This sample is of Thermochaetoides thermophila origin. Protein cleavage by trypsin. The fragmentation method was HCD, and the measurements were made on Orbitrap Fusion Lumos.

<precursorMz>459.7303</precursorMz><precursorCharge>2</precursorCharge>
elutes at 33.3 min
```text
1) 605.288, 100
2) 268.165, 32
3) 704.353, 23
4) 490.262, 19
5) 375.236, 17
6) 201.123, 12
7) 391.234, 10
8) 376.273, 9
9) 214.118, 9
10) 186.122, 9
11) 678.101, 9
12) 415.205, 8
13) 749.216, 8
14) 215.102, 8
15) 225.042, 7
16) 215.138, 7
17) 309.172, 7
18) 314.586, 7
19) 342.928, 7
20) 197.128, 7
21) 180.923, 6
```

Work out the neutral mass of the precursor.
917.446 Da; that is (m/z − 1.00728) times 2.

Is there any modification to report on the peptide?
Yes. To report: acetylation on the N-terminus.

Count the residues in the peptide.
8 residues in total.

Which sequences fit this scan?
(ac)-ATVDDLSR (very high)

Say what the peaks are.
m/z 375.236: y(3)+
m/z 490.262: y(4)+
m/z 605.288: y(5)+
m/z 704.353: y(6)+
m/z 215.102: b(2)+
m/z 201.123: TV internal

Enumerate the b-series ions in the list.
b2.

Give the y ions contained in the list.
y3, y4, y5 and y6.

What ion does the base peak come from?
What appears at m/z 605.288 is y(5)+, namely the last 5 residues (DDLSR), charge 1+.